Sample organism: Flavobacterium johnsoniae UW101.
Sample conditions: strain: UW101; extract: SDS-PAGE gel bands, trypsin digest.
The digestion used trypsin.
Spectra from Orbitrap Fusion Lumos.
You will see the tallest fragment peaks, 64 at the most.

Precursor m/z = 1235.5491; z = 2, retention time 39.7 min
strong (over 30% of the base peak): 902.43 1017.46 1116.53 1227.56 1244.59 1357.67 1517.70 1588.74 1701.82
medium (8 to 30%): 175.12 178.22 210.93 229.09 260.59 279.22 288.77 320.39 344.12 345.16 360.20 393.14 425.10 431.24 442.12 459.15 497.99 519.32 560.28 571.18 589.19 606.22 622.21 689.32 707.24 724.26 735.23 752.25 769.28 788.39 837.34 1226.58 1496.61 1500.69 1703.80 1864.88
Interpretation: FDNNDYLAC[Carbamidomethyl]IQVDNVEEANAR
Match confidence: 0.99
Mods: carbamidomethylation on C9
Elemental formula: C103H156N30O39S
Calculated monoisotopic mass: 2469.0867 Da
Intensity explained: 81%
Bonds covered: 15 of 20
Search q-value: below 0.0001
Organism: Flavobacterium johnsoniae
Neutral mass: 2469.084 Da
Labelled peaks: 1244.59 [y11], 1517.70 [y13], 1588.74 [y14], 1017.46 [y9], 902.43 [y8], 1357.67 [y12], 1116.53 [y10], 1701.82 [y15], 1227.56 [y11-NH3], 689.32 [y6], 560.28 [y5], 1226.58 [y11-H2O], 589.19 [b5-NH3], 431.24 [y4], 344.12 [DNN internal], 393.14 [NDY internal], 1500.69 [y13-NH3], 175.12 [y1], 459.15 [DNND internal], 606.22 [b5], 1864.88 [y16], 360.20 [y3], 769.28 [b6], 752.25 [b6-NH3], 788.39 [y7], 345.16 [LAC[Carbamidomethyl] internal], 229.09 [NN internal]